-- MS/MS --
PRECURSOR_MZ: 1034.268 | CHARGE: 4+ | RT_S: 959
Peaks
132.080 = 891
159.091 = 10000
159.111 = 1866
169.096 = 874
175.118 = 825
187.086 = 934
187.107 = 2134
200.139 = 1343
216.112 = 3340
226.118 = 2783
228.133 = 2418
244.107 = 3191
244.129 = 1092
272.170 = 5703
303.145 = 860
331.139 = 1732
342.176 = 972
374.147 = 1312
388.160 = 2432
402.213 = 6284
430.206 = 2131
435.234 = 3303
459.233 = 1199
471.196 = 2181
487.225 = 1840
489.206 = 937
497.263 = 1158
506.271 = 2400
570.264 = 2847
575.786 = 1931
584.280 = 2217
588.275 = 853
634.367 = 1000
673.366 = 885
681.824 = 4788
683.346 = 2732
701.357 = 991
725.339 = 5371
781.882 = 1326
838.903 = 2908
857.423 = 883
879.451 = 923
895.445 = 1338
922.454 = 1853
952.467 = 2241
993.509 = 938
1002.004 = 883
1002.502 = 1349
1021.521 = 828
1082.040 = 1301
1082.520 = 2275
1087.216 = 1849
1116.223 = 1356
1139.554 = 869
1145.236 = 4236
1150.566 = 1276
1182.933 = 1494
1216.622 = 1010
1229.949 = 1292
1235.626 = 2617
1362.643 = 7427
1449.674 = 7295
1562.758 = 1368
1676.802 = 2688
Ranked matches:
1. VSGWGTISSPIARYPASLQC(+57.02)VNINISPDEVC(+57.02)QKAYPR	99%
PTMs: carbamidomethylation on C20 and carbamidomethylation on C31 | Chemical formula: C181H285N51O56S2 | Calculated monoisotopic mass: 4133.0463 Da | Matched intensity: 88% | Bonds covered: 23 of 36 | From protein: Kallikrein-14 (KLK14, Q9P0G3) | Position in protein: 161-197 | Neutral mass: 4133.043 Da
Labelled peaks: imm(W) = 159.091; a2 = 159.111; b2-H2O = 169.096; y1 = 175.118; b2 = 187.107; internal-KA = 200.139; internal-GW-CO = 216.112; b3-H2O = 226.118; internal-NI = 228.133; internal-GW = 244.107; b3 = 244.129; y2 = 272.170; internal-SGW = 331.139; internal-NIN = 342.176; internal-C(+57.02)VN = 374.147; internal-SGWG = 388.160; a4 = 402.213; b4 = 430.206; y3 = 435.234; a5 = 459.233; b5 = 487.225; y4 = 506.271; b6-H2O = 570.264; y9 2+ = 575.786; b6 = 588.275; y5 = 634.367; a7 = 673.366; y11 2+ = 681.824; b7-H2O = 683.346; b7 = 701.357; y12 2+ = 725.339; y13 2+ = 781.882; y14 2+ = 838.903; y15 2+ = 895.445; y7 = 922.454; y16 2+ = 952.467; y17 2+ = 1002.004; y17 2+ 13C = 1002.502; y8 = 1021.521; y28 3+ = 1087.216; y29 3+ = 1116.223; y30 3+ = 1145.236; y9 = 1150.566; y31 3+ = 1182.933; y32 3+ = 1216.622; y33 3+ = 1235.626; y11 = 1362.643; y12 = 1449.674; y13 = 1562.758; y14 = 1676.802

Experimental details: The origin of the sample is Homo sapiens. Development of a multiplex selected reaction monitoring assay for 15 human tissue kallikreins using synthetic heavy-labeled peptides. Performance was tested on several mass spectrometers and on seminal plasma, sweat and cervico-vaginal fluid. Protein cleavage by trypsin. The experiment used HCD for fragmentation.